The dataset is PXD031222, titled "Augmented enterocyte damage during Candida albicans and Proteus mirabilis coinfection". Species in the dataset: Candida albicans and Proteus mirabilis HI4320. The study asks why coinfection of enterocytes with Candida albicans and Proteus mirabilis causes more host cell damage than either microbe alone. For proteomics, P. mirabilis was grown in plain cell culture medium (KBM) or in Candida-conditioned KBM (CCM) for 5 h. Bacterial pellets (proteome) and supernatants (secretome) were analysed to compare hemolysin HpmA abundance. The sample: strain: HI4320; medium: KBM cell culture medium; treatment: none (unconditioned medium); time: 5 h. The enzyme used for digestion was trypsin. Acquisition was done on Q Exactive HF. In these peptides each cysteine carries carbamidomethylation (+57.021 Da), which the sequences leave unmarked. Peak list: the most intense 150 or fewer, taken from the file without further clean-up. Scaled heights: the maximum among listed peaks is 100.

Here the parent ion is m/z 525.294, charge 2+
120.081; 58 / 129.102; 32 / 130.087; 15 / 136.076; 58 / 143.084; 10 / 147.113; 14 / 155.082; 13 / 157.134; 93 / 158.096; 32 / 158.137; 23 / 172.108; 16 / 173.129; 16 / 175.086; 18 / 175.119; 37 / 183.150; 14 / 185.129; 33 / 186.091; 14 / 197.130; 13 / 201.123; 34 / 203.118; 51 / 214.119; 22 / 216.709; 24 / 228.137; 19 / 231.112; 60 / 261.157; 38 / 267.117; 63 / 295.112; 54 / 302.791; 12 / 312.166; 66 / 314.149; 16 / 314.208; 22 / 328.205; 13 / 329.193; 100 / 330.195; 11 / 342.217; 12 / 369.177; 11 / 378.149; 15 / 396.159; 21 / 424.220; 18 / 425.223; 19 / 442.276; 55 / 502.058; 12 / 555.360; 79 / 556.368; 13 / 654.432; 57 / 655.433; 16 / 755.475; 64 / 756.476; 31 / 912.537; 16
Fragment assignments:
175.119	y1 +R
329.193	y3 +PG
442.276	y4 +I
555.360	y5 +I
654.432	y6 +V
755.475	y7 +T
295.112	b2 +M(ox)F
396.159	b3 +T
312.166	y3-NH3
231.112	b2-CH4SO
378.149	b3-H2O
267.117	a2
155.082	internal PG
173.129	internal TV-CO
201.123	internal TV
314.208	internal TVI
120.081	imm F
330.195	y3 iso1
556.368	y5 iso1
655.433	y6 iso1
756.476	y7 iso1
Proposed peptides:
* M(ox)FTVIIPGR - 0.99
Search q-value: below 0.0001
From protein: 3-deoxy-manno-octulosonate cytidylyltransferase (kdsB, B4ET34)
Position in protein: 1-9
Neutral mass: 1048.573 Da
Stretches of unproven order: M1-F2, P7-G8